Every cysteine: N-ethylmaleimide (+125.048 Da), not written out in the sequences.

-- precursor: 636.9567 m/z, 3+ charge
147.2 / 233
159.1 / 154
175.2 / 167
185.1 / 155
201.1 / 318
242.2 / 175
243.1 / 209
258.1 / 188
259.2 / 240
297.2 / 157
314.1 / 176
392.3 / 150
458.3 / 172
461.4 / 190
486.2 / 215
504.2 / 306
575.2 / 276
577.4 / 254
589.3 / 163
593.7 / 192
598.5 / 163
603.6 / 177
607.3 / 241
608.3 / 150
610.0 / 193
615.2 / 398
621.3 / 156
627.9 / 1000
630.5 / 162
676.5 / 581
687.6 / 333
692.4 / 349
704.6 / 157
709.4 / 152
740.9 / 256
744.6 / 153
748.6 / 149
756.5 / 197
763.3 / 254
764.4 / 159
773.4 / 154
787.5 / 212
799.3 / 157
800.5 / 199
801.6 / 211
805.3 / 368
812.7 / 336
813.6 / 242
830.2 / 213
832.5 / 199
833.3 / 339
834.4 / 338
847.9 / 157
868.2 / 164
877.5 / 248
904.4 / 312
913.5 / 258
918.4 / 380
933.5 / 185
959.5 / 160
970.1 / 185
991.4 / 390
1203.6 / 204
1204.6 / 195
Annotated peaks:
147.2 y1
258.1 b2-H2O
486.2 y4-H2O
504.2 y4
575.2 y5
607.3 b5
676.5 y6
763.3 b7
764.4 b7 13C
805.3 y7
832.5 b14++
918.4 y8
991.4 b8
1203.6 y10
1204.6 y10 13C
Interpretation: KM[Oxidation]EDSVGCLETAEEVK
Reliability: confident
Lower-ranked matches: none close
Modifications: oxidation on M2
Elemental formula: C78H129N19O32S2
Intensity explained: 27%
Bond coverage: 10 of 15
From protein: Myosin-9 (MYH9, P35579)
Position in protein: 1372-1387
Measured neutral mass: 1907.848 Da
Order not fixed by the main ion series: K1-S5

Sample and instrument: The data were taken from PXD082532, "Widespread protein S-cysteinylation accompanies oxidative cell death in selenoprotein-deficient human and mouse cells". Species listed for the study: Homo sapiens and Mus musculus. The sample: extract: in-gel tryptic digest. Proteolytic enzyme: trypsin. Note that the data were acquired on Orbitrap Fusion Lumos with HCD fragmentation. The fragment scans are low resolution (about ±0.5 m/z).